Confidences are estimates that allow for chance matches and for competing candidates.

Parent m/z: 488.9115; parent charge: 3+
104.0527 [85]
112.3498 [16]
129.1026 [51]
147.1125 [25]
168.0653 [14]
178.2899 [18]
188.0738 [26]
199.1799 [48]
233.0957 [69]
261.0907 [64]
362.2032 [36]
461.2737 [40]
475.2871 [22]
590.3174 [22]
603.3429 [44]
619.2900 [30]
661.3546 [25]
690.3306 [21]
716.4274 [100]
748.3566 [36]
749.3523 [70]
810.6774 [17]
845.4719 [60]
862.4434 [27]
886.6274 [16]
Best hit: KMIDMANAEVGSAK
ID confidence: 0.99
Other contenders: none
Mods: none; Calculated monoisotopic mass: 1463.7112 Da; Precursor mass error: +1.0 ppm; Intensity explained: 34%; Cleavages seen: 7 of 13; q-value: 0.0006; From protein: Thymidine kinase (CPZ25_018235, A0A4P9CBW5); Residues: 16-29; Precursor neutral mass: 1463.713 Da
Assigned peaks:
104.0527 → immonium M
129.1026 → y1-H2O
147.1125 → y1
362.2032 → y4
461.2737 → y5
590.3174 → y6
619.2900 → b5
661.3546 → y7
690.3306 → b6
Apparently also in the isolation window: MEIQNITK (2+, m/z 488.76): b2 261.0907, y4 475.2871, y5 603.3429, y6 716.4274, y7 845.4719

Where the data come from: The sample was prepared from Eubacterium maltosivorans. Recorded for this sample: material: cells; medium: basal medium with 2.5 g/L peptone and 2.5 g/L yeast extract; time: late exponential phase. Digest: trypsin. Peptides were fragmented with HCD and the spectra were recorded on Orbitrap Exploris 480.